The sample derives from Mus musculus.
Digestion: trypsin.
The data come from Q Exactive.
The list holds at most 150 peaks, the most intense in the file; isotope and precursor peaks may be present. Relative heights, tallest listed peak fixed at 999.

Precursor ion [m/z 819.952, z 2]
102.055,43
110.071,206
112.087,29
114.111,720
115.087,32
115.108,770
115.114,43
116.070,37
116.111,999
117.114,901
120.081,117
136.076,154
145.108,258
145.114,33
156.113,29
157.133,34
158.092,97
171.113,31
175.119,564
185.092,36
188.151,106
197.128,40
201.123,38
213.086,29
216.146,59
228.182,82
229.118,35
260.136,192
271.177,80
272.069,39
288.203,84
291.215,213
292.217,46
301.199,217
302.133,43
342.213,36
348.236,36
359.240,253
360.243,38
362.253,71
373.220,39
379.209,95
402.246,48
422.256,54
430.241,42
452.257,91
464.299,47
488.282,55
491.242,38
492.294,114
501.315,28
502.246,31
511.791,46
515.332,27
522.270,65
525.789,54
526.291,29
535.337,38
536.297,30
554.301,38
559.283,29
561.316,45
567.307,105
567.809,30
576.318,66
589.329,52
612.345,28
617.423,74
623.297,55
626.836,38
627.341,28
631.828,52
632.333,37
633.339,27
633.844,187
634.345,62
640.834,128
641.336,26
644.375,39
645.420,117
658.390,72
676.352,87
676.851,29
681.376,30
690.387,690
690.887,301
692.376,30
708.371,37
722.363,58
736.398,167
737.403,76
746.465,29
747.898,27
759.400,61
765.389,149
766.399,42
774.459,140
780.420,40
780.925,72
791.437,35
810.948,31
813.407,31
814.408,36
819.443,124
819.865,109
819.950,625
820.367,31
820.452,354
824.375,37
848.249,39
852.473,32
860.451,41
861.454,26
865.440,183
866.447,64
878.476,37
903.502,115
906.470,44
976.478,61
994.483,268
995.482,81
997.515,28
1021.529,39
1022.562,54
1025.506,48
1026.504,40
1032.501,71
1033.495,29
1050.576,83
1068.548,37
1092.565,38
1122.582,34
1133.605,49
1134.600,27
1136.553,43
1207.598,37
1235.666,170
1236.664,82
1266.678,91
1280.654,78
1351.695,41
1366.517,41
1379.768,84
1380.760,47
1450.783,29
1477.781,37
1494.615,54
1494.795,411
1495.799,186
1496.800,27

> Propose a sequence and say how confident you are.
[iTRAQ4plex]-DLK[iTRAQ4plex]EEFTEALR (confidence 99%)

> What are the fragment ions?
y(1) (175.119), y(2) (288.203), y(3) (359.240), y(4) (488.282), y(5) (589.329), y(6) (736.398), y(7) (865.440), y(8) (994.483), y(9) (1266.678), y(9)++ (633.844), y(10) (1379.768), y(10)++ (690.387), b(1) (260.136), b(2) (373.220), b(3) (645.420), b(4) (774.459), b(5) (903.502), b(5)++ (452.257), b(6) (1050.576), b(6)++ (525.789), b(7)++ (576.318), b(8) (1280.654), b(8)++ (640.834), b(9) (1351.695), b(9)++ (676.352), y(1)-NH3 (158.092), y(2)-NH3 (271.177), y(3)-NH3 (342.213), y(8)-H2O (976.478), y(10)-H2O++ (681.376), b(7)-H2O (1133.605), b(7)-H2O++ (567.307), b(8)-H2O++ (631.828), a(3) (617.423), a(4) (746.465), precursor-H2O++ (810.948), precursor++ (819.950), internal TEA (302.133), internal K[iTRAQ4plex]E (402.246), internal LK[iTRAQ4plex]E (515.332), internal LK[iTRAQ4plex]EE (644.375), immonium E (102.055), immonium R-NH3 (112.087), immonium F (120.081), intact tag (145.108), tag reporter (114.111), tag reporter (115.108), tag reporter (115.114), tag reporter (116.111), tag reporter (117.114), y(3) M+1 (360.243), b(6)++ M+1 (526.291), b(7)-H2O++ M+1 (567.809), b(8)-H2O++ M+1 (632.333), y(9)++ M+1 (634.345), b(8)++ M+1 (641.336), b(9)++ M+1 (676.851), y(10)++ M+1 (690.887), y(6) M+1 (737.403), precursor++ M+1 (820.452), y(7) M+1 (866.447), y(8) M+1 (995.482), b(7)-H2O M+1 (1134.600), y(10) M+1 (1380.760)

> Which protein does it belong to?
Tripeptidyl-peptidase 2 (Tpp2, Q64514), residues 1029 to 1039.

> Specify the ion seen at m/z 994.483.
Assignment for m/z 994.483: y(8), i.e. the last 8 residues (EEFTEALR), charge 1+.